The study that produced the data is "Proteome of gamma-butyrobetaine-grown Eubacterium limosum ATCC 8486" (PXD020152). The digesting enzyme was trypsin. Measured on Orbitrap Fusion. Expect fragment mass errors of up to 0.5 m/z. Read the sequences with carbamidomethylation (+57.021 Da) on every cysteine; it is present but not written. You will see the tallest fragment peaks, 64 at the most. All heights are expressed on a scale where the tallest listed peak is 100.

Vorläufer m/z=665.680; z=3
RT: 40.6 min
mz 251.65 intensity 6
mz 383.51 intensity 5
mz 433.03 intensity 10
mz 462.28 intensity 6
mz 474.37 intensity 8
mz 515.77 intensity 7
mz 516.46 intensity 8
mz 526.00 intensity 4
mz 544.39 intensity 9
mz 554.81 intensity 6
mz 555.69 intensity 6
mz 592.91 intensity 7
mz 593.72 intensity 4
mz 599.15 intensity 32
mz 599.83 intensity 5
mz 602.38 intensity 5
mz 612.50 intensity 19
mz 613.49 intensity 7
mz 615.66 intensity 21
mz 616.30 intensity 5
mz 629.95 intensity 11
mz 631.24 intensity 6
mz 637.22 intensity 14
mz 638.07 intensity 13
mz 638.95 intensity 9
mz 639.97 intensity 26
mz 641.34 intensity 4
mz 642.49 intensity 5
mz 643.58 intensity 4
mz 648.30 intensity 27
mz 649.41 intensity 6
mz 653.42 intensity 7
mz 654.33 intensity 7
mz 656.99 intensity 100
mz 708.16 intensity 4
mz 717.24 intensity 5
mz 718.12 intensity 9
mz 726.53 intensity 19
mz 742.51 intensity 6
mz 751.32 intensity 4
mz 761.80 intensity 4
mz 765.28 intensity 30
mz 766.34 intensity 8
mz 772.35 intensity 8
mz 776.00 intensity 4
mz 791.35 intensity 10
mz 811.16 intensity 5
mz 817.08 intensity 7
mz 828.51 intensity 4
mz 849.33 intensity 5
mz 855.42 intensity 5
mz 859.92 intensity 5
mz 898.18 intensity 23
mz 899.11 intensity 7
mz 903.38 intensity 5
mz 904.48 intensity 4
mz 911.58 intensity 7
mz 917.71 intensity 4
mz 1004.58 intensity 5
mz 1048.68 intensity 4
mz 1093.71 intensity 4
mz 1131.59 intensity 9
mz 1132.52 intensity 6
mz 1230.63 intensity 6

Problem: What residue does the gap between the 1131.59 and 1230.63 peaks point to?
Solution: The match is valine (V): gap 99.04, residue mass 99.07.

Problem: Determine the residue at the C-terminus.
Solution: R = arginine.

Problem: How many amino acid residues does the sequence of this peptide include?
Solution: 17 residues in total.

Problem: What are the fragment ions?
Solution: 474.37 -> y4, 637.22 -> y5, 765.28 -> y6, 433.03 -> y7++, 554.81 -> y9++, 612.50 -> y10++, 726.53 -> y12++, 776.00 -> y13++, 849.33 -> y14++, 898.18 -> y15++, 544.39 -> b5, 656.99 -> b6, 772.35 -> b7, 1131.59 -> b10, 1230.63 -> b11, 615.66 -> b11++, 766.34 -> y6 M+1, 1132.52 -> b10 M+1

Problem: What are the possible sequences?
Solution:
- SLPFVLDDPFVQYDLAR, probability 0.99

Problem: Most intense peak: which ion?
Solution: m/z 656.99 corresponds to b6, i.e. the first 6 residues (SLPFVL), charge 1+.